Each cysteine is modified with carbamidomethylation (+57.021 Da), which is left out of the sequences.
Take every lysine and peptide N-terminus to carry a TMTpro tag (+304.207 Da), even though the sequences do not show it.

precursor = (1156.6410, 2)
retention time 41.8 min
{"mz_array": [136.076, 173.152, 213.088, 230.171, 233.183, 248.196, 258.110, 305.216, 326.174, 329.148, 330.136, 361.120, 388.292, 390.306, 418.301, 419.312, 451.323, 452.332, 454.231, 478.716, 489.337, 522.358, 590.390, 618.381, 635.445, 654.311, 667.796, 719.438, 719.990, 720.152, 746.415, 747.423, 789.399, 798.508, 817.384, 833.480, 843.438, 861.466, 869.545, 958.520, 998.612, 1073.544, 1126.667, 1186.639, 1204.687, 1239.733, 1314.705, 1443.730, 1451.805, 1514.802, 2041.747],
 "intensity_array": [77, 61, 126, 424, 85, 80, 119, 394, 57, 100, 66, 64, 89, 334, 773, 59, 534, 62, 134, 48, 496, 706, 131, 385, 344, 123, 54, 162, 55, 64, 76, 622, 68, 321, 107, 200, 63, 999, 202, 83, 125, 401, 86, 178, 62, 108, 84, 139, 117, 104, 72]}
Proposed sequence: LAEENPDLQEAYIAK
Probability: 0.99
Competing matches: none found
Formula: C91[13C]14H168N20[15N]4O33; Calculated monoisotopic mass: 2311.2557 Da; Error: +5.1 ppm; Backbone bonds with an ion: 14 of 14; Protein: Ganglioside-induced differentiation-associated protein 1 (Gdap1, O88741); Residues: 174-188; Measured neutral mass: 2311.267 Da
Fragment matches: {"Y immonium": 136.076, "int PD": 213.088, "int QE": 258.110, "intact tag": 305.216, "int PDL": 326.174, "int QEA": 329.148, "a1": 390.306, "b1": 418.301, "y1": 451.323, "int PDLQ": 454.231, "b2": 489.337, "y2": 522.358, "a3": 590.390, "b3": 618.381, "y3": 635.445, "int PDLQEA": 654.311, "b4": 747.423, "y4": 798.508, "b5": 861.466, "y5": 869.545, "b6": 958.520, "b7": 1073.544, "b8": 1186.639, "y8": 1239.733, "b9": 1314.705, "b10": 1443.730, "y10": 1451.805}

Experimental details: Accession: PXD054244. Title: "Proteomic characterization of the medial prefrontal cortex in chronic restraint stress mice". Sample from Mus musculus. The sample: material: medial prefrontal cortex. Proteins were subjected to digestion with trypsin. Recorded on Orbitrap Fusion Lumos.